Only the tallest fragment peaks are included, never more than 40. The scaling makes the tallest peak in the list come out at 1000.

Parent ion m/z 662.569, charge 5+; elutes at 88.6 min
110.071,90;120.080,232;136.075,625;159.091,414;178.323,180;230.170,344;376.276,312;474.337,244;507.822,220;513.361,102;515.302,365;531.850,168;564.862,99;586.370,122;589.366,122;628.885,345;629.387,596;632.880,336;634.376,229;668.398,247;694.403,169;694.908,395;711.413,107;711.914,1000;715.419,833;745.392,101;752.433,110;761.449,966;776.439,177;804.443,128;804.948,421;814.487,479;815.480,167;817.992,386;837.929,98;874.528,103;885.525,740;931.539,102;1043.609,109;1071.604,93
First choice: (tmt)-LGISDVAWSSDSNLLVSASDDK(tmt)TLK(tmt)
Confidence in the match: confident, 99%
Also possible: none found
Modified residues: a TMT 6/10/11-plex tag on the N-terminus, a TMT 6/10/11-plex tag on K22 and a TMT 6/10/11-plex tag on K25; Monoisotopic mass: 3307.8120 Da; Bonds covered: 15 of 24; Protein: WD repeat-containing protein 5 (WDR5, P61964); Position in protein: 88-112; Organism: Homo sapiens
Fragment annotation: y1 (376.276) | y4^2 (474.337) | y5^2 (531.850) | y6^2 (589.366) | y7^2 (632.880) | y8^2 (668.398) | y9^2 (711.914) | y10^2 (761.449) | y11^2 (817.992) | y12^2 (874.528) | b3 (513.361) | b5 (715.419) | b6 (814.487) | b7 (885.525) | b8 (1071.604) | a8 (1043.609) | immonium W (159.091) | tag ion (230.170)

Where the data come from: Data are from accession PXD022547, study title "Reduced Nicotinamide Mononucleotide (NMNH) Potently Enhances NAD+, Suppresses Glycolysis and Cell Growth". The specimen is from Homo sapiens. Conditions of this sample: material: cultured cells. The peptides result from digestion with trypsin. Spectra were acquired by HCD fragmentation; the instrument was Orbitrap Fusion Lumos.